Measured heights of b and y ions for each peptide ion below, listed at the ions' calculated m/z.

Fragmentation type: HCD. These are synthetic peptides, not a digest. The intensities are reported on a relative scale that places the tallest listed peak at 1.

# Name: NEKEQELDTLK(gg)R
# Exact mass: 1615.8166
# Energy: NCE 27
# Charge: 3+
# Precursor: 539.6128
# | m/z | rel_int | assignment
1 | 175.119 | 0.12 | y1
2 | 244.093 | 0.12 | b2
3 | 316.198 | 0.09 | y4 2+
4 | 373.711 | 0.05 | y5 2+
5 | 379.669 | 0.18 | b6 2+
6 | 417.257 | 0.28 | y2
7 | 430.253 | 0.10 | y6 2+
8 | 436.211 | 0.06 | b7 2+
9 | 493.725 | 0.10 | b8 2+
10 | 501.230 | 0.07 | b4
11 | 530.341 | 0.24 | y3
12 | 544.249 | 0.08 | b9 2+
13 | 629.289 | 0.22 | b5
14 | 631.389 | 0.55 | y4
15 | 687.373 | 0.23 | y10 2+
16 | 746.416 | 1.00 | y5
17 | 751.894 | 0.14 | y11 2+
18 | 758.332 | 0.53 | b6
19 | 859.500 | 0.21 | y6
20 | 986.443 | 0.07 | b8

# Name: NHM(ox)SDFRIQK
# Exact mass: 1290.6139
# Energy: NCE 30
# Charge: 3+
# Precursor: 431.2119
# | m/z | rel_int | assignment
1 | 147.113 | 0.15 | y1
2 | 252.109 | 0.27 | b2
3 | 346.216 | 1.00 | y5 2+
4 | 388.255 | 0.02 | y3
5 | 399.145 | 0.03 | b3
6 | 403.730 | 0.03 | y6 2+
7 | 447.246 | 0.05 | y7 2+
8 | 452.690 | 0.07 | b7 2+
9 | 509.232 | 0.02 | b8 2+
10 | 520.763 | 0.06 | y8 2+
11 | 544.357 | 0.02 | y4
12 | 573.261 | 0.02 | b9 2+
13 | 589.293 | 0.03 | y9 2+
14 | 601.203 | 0.10 | b5
15 | 691.425 | 0.04 | y5
16 | 806.452 | 0.02 | y6
17 | 893.484 | 0.03 | y7

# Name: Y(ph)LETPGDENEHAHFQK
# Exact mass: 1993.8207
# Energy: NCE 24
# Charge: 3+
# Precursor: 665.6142
# | m/z | rel_int | assignment
1 | 357.121 | 0.19 | b2
2 | 486.164 | 0.04 | b3
3 | 570.265 | 0.01 | y9 2+
4 | 587.211 | 0.10 | b4
5 | 656.289 | 0.05 | y11 2+
6 | 704.816 | 1.00 | y12 2+
7 | 755.339 | 0.48 | y13 2+
8 | 819.861 | 0.29 | y14 2+
9 | 876.403 | 0.02 | y15 2+

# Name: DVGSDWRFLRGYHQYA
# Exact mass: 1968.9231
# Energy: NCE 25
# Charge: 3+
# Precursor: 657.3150
# | m/z | rel_int | assignment
1 | 215.103 | 0.22 | b2
2 | 253.118 | 0.46 | y2
3 | 272.124 | 0.03 | b3
4 | 381.177 | 0.12 | y3
5 | 474.183 | 0.05 | b5
6 | 518.236 | 0.02 | y4
7 | 616.812 | 0.03 | b10 2+
8 | 726.855 | 0.05 | b12 2+
9 | 748.881 | 0.20 | y11 2+
10 | 795.384 | 1.00 | b13 2+
11 | 806.394 | 0.03 | y12 2+
12 | 849.910 | 0.05 | y13 2+
13 | 859.413 | 0.71 | b14 2+
14 | 878.421 | 0.75 | y14 2+

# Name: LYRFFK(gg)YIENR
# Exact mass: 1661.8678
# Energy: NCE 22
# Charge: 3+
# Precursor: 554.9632
# | m/z | rel_int | assignment
1 | 175.119 | 0.03 | y1
2 | 266.148 | 0.04 | y4 2+
3 | 277.155 | 0.08 | b2
4 | 289.162 | 0.13 | y2
5 | 347.680 | 0.07 | y5 2+
6 | 364.200 | 0.03 | b5 2+
7 | 418.204 | 0.56 | y3
8 | 433.256 | 0.04 | b3
9 | 468.749 | 0.17 | y6 2+
10 | 485.269 | 0.75 | b6 2+
11 | 531.289 | 0.56 | y4
12 | 542.283 | 0.05 | y7 2+
13 | 566.801 | 0.55 | b7 2+
14 | 580.324 | 0.04 | b4
15 | 615.817 | 0.03 | y8 2+
16 | 623.343 | 0.30 | b8 2+
17 | 687.864 | 0.09 | b9 2+
18 | 693.867 | 0.29 | y9 2+
19 | 694.352 | 1.00 | y5
20 | 727.393 | 0.24 | b5
21 | 775.399 | 0.37 | y10 2+
22 | 936.490 | 0.04 | y6
23 | 969.531 | 0.09 | b6
24 | 1132.594 | 0.06 | b7

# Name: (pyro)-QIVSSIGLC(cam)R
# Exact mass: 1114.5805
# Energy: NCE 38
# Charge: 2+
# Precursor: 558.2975
# | m/z | rel_int | assignment
1 | 175.119 | 0.22 | y1
2 | 225.123 | 0.05 | b2
3 | 309.673 | 0.02 | y5 2+
4 | 324.192 | 0.33 | b3
5 | 335.150 | 0.13 | y2
6 | 411.224 | 0.06 | b4
7 | 448.234 | 0.11 | y3
8 | 505.255 | 1.00 | y4
9 | 618.339 | 0.34 | y5
10 | 705.371 | 0.40 | y6
11 | 792.403 | 0.58 | y7
12 | 891.472 | 0.05 | y8

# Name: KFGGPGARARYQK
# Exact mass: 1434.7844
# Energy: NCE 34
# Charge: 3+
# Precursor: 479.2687
# | m/z | rel_int | assignment
1 | 276.171 | 0.01 | b2
2 | 523.796 | 0.02 | y9 2+
3 | 552.307 | 0.02 | y10 2+
4 | 580.818 | 0.57 | y11 2+
5 | 581.317 | 0.33 | b11 2+
6 | 645.347 | 0.02 | b12 2+
7 | 654.352 | 1.00 | y12 2+

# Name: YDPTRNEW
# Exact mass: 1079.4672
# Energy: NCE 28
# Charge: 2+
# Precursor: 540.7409
# | m/z | rel_int | assignment
1 | 205.097 | 0.05 | y1
2 | 279.098 | 0.21 | b2
3 | 401.696 | 1.00 | y6 2+
4 | 459.209 | 0.02 | y7 2+
5 | 604.284 | 0.02 | y4
6 | 705.331 | 0.06 | y5
7 | 802.384 | 0.58 | y6
8 | 876.385 | 0.05 | b7
9 | 917.411 | 0.06 | y7

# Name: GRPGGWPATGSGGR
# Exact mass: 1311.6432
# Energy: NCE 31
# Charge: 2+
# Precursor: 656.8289
# | m/z | rel_int | assignment
1 | 175.119 | 0.26 | y1
2 | 214.130 | 0.62 | b2
3 | 232.140 | 0.05 | y2
4 | 425.226 | 0.05 | b5
5 | 433.215 | 0.05 | y5
6 | 534.263 | 0.07 | y6
7 | 541.262 | 0.05 | b12 2+
8 | 550.268 | 0.51 | y12 2+
9 | 611.305 | 0.21 | b6
10 | 702.353 | 0.73 | y8
11 | 779.395 | 0.09 | b8
12 | 880.442 | 0.06 | b9
13 | 888.432 | 0.06 | y9
14 | 945.454 | 0.08 | y10
15 | 1002.475 | 0.05 | y11
16 | 1024.496 | 0.08 | b11
17 | 1081.517 | 0.05 | b12
18 | 1099.528 | 1.00 | y12
19 | 1138.539 | 0.15 | b13

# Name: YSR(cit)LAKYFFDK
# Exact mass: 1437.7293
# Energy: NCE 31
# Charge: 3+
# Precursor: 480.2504
# | m/z | rel_int | assignment
1 | 147.113 | 0.61 | y1
2 | 251.103 | 0.35 | b2
3 | 262.140 | 0.67 | y2
4 | 278.642 | 0.02 | y4 2+
5 | 360.174 | 0.07 | y5 2+
6 | 408.188 | 0.15 | b3
7 | 409.208 | 0.64 | y3
8 | 424.221 | 0.24 | y6 2+
9 | 459.740 | 0.37 | y7 2+
10 | 516.282 | 0.90 | y8 2+
11 | 521.272 | 0.05 | b4
12 | 556.277 | 0.71 | y4
13 | 592.309 | 0.01 | b5
14 | 594.824 | 0.14 | y9 2+
15 | 638.340 | 0.58 | y10 2+
16 | 719.340 | 1.00 | y5
17 | 847.435 | 0.45 | y6
18 | 883.467 | 0.01 | b7
19 | 918.472 | 0.73 | y7
20 | 1031.556 | 0.73 | y8

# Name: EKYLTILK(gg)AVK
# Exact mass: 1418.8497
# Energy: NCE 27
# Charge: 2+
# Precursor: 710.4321
# | m/z | rel_int | assignment
1 | 147.113 | 0.18 | y1
2 | 246.181 | 0.07 | y2
3 | 258.145 | 0.18 | b2
4 | 317.218 | 0.12 | y3
5 | 421.208 | 0.39 | b3
6 | 534.292 | 0.17 | b4
7 | 559.356 | 0.20 | y4
8 | 635.340 | 0.08 | b5
9 | 645.911 | 0.19 | y10 2+
10 | 672.440 | 0.27 | y5
11 | 748.424 | 0.07 | b6
12 | 785.524 | 0.36 | y6
13 | 861.508 | 0.05 | b7
14 | 886.572 | 0.91 | y7
15 | 999.656 | 0.64 | y8
16 | 1103.646 | 0.05 | b8
17 | 1162.719 | 1.00 | y9
18 | 1174.683 | 0.06 | b9
19 | 1273.751 | 0.12 | b10

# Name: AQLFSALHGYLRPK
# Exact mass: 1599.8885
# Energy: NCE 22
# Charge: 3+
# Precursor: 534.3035
# | m/z | rel_int | assignment
1 | 200.103 | 0.37 | b2
2 | 313.187 | 0.09 | b3
3 | 435.751 | 0.01 | y7 2+
4 | 527.811 | 0.02 | y9 2+
5 | 571.327 | 0.10 | y10 2+
6 | 644.862 | 0.40 | y11 2+
7 | 701.404 | 1.00 | y12 2+
8 | 733.436 | 0.02 | y6